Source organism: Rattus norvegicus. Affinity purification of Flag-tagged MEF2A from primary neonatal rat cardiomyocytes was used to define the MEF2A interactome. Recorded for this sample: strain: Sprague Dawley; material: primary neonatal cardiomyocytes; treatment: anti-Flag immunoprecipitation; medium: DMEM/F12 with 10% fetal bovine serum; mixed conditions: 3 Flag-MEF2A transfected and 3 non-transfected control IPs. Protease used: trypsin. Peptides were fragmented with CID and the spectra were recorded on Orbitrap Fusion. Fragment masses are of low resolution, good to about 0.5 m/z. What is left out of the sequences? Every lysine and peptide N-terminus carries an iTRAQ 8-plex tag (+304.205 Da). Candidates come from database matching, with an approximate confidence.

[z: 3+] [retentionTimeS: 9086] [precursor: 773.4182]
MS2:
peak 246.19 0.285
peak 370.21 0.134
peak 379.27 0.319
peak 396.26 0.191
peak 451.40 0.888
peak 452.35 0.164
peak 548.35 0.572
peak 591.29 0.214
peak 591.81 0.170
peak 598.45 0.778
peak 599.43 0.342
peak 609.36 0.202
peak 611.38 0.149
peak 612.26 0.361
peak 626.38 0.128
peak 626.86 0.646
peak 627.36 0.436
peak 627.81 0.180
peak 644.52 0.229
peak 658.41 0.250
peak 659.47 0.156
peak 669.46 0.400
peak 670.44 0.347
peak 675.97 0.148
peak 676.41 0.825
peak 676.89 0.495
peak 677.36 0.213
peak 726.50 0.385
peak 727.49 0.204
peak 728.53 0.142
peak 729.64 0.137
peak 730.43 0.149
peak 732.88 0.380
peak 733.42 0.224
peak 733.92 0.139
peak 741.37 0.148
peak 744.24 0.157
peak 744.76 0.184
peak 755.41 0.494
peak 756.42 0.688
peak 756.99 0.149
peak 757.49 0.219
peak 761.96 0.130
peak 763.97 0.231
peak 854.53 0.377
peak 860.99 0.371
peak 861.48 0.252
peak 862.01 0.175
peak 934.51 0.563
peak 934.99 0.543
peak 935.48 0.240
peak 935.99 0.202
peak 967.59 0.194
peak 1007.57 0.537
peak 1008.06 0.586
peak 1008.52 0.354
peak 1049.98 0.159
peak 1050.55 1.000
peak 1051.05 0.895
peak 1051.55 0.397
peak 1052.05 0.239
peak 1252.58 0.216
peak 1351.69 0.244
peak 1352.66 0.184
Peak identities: y1 = 451.40, b10^2 = 676.41, y2 = 598.45, b9^2 = 626.86, b14^2 = 934.51, y3 = 726.50, b11^2 = 732.88, y4 = 854.53, b13^2 = 860.99, y2 isotope = 599.43, b10 = 1351.69, b9 = 1252.58, b8^2 = 591.29, y3 isotope = 727.49, y5 = 967.59, b10 isotope = 1352.66, y1 isotope = 452.35, y8^2 = 626.38
Top hit: EFN[Deamidated]EDGALAVLQQFK (prob. 0.80); else another sequence or form (prob. 0.20)
Observed mass: 2317.233 Da